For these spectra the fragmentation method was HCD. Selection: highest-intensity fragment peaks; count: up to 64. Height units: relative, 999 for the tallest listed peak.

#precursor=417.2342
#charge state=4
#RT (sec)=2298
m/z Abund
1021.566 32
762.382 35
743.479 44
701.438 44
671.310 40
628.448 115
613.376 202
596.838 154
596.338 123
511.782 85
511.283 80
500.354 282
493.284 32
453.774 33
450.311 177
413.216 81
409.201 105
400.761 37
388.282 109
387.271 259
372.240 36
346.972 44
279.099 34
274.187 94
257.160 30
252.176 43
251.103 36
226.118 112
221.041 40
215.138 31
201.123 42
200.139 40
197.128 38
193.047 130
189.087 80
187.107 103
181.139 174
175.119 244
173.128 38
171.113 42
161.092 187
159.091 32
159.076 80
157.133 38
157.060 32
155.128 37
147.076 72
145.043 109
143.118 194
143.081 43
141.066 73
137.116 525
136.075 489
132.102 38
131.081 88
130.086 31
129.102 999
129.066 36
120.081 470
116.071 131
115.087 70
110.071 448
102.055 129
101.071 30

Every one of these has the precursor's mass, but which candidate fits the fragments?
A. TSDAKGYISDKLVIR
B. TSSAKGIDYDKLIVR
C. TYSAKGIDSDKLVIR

B: TSSAKGIDYDKLIVR. Matching b and y ions: 8 for A, 13 for B and 6 for C.

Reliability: 99%
Assignments:
175.12	y1
274.19	y2
387.27	y3
500.35	y4
628.45	y5
743.48	y6
372.24	y6^2+
453.77	y7^2+
1021.57	y8
511.28	y8^2+
596.34	y10^2+
493.28	y13^3+
189.09	b2
257.16	y2-17
161.09	a2
136.08	imm(Y)
511.78	y8^2+ isotope
596.84	y10^2+ isotope